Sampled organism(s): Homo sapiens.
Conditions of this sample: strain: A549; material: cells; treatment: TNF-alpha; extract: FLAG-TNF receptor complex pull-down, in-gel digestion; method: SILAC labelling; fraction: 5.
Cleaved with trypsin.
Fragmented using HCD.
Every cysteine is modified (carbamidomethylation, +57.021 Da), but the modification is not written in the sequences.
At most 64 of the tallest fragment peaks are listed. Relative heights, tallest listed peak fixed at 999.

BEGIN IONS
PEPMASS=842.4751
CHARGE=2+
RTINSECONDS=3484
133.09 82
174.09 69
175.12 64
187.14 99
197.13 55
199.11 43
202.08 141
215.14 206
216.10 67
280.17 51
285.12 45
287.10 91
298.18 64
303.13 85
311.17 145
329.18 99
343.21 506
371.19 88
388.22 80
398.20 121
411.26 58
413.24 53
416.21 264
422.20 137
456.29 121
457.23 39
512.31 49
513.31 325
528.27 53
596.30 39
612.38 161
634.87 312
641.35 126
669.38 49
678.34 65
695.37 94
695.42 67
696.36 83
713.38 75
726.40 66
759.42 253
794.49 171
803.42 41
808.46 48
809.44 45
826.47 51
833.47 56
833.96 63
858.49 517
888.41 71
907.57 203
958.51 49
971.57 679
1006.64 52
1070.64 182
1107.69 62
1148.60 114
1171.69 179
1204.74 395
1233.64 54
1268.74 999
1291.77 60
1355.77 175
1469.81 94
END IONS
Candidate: LTNSPTVIVM[+15.9949]VGLPAR [0.99]
Modifications: oxidation on M10 | Monoisotopic mass: 1682.9389 Da | Mass error: -1.9 ppm | Protein: 6-phosphofructo-2-kinase/fructose-2,6-bisphosphatase 3 (PFKFB3, Q16875) | Position in protein: 31-46 | Order taken from the database: L1-T2, P14-A15
Identified fragments:
- 174.09: internal-NS-CO
- 175.12: y1
- 187.14: a2
- 197.13: b2-H2O
- 199.11: internal-PT
- 202.08: internal-NS
- 215.14: b2
- 216.10: internal-TN
- 280.17: internal-PTV-H2O
- 285.12: internal-TNS-H2O
- 298.18: internal-PTV
- 303.13: internal-TNS
- 311.17: b3-H2O
- 329.18: b3
- 343.21: y3
- 388.22: a4
- 398.20: b4-H2O
- 411.26: internal-PTVI
- 416.21: b4
- 456.29: y4
- 513.31: y5
- 596.30: b6-H2O
- 612.38: y6
- 634.87: y12++
- 669.38: y13-H2O++
- 695.37: b7-H2O
- 695.42: y7-CH4SO
- 696.36: b7-NH3
- 713.38: b7
- 726.40: y14-H2O++
- 759.42: y7
- 794.49: y8-CH4SO
- 808.46: b8-H2O
- 809.44: b8-NH3
- 826.47: b8
- 833.47: precursor-H2O++
- 833.96: precursor-NH3++
- 858.49: y8
- 907.57: y9-CH4SO
- 971.57: y9
- 1006.64: y10-CH4SO
- 1070.64: y10
- 1107.69: y11-CH4SO
- 1171.69: y11
- 1204.74: y12-CH4SO
- 1268.74: y12
- 1291.77: y13-CH4SO
- 1355.77: y13
- 1469.81: y14